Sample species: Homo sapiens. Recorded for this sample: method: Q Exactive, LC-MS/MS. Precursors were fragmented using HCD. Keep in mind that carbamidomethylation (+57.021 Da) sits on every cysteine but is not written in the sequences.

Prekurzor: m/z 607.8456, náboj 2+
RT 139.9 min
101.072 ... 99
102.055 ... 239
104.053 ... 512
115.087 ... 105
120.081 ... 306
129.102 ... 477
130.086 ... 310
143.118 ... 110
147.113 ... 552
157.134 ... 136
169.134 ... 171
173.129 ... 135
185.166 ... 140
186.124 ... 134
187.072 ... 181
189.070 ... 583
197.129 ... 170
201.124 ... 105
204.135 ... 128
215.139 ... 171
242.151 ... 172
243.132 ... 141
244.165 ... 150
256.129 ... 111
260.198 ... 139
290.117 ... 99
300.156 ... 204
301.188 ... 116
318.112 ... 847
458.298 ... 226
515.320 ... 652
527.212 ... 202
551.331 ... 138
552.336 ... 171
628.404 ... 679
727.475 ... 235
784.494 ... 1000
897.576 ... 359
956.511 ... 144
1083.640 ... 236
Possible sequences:
  MGELGVLGPTIK (99%)
Modified residues: none
Formula: C54H95N13O16S
Calculated mass: 1213.6740 Da
Mass error: +2.1 ppm
Cleavages seen: 10 of 11
Protein's organism: Homo sapiens
Observed mass: 1213.677 Da
Assignments: 147.113 y1 | 260.198 y2 | 458.298 y4 | 515.320 y5 | 628.404 y6 | 727.475 y7 | 784.494 y8 | 897.576 y9 | 1083.640 y11 | 189.070 b2 | 318.112 b3 | 129.102 y1-H2O | 130.086 y1-NH3 | 290.117 a3 | 187.072 internal GE | 197.129 internal TI-H2O | 215.139 internal TI | 243.132 internal EL | 256.129 internal GPT | 300.156 internal GEL | 102.055 immonium E | 104.053 immonium M